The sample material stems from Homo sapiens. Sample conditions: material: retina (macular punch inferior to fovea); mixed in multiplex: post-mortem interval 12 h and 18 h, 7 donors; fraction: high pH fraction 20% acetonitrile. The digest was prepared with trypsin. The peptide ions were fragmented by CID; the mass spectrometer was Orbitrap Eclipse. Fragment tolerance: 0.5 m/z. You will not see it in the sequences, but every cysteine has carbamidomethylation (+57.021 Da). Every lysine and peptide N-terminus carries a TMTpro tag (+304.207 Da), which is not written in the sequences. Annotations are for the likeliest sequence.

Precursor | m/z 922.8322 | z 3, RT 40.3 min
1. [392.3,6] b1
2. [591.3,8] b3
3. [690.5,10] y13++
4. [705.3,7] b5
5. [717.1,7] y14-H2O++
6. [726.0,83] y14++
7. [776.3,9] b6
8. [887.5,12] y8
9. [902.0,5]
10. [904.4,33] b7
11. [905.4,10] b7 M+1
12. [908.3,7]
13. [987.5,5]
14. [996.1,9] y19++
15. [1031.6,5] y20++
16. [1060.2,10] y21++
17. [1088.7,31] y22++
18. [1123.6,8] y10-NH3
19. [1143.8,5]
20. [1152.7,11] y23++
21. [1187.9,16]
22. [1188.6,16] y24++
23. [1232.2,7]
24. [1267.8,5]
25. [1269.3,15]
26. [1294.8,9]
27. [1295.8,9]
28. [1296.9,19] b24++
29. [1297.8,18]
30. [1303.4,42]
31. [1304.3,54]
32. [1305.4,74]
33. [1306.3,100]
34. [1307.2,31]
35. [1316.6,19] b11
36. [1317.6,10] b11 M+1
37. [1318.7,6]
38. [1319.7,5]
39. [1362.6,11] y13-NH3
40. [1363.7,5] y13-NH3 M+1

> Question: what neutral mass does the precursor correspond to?
The expression (m/z − 1.00728) × 3 evaluates to 2765.475 Da.

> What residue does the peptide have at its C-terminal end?
Residue: arginine (R).

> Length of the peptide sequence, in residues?
Peptide length = 25 residues.

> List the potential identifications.
SAQGGAQPSVEAPAAPRPTATQLTR
Conf.: confident

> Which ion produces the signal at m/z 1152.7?
That's y23++ at m/z 1152.7, in other words the last 23 residues (QGGAQPSVEAPAAPRPTATQLTR), charge 2+.

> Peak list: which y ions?
y8, y13, y14, y19, y20, y21, y22, y23 and y24.

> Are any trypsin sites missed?
No, none.

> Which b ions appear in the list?
b1, b3, b5, b6, b7, b11 and b24.